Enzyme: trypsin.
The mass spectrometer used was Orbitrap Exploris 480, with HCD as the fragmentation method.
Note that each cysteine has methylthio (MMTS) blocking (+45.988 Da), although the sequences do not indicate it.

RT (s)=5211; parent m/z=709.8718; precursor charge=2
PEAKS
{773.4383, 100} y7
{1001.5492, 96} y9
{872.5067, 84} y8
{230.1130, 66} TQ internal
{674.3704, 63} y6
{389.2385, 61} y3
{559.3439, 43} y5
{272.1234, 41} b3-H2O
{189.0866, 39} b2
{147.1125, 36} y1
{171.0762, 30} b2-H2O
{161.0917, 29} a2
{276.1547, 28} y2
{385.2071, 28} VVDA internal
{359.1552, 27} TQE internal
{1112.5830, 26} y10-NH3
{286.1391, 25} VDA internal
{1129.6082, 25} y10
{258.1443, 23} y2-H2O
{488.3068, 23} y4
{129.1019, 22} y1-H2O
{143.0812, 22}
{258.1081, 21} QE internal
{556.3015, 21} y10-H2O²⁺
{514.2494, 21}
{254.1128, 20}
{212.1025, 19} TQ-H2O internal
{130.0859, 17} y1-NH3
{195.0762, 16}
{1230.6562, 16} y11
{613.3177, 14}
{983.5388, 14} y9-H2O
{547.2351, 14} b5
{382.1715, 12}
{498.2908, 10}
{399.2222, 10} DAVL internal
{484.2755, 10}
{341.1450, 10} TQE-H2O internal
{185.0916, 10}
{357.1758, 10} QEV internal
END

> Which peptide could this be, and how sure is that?
STTQEVVDAVLEK
P(correct): 0.99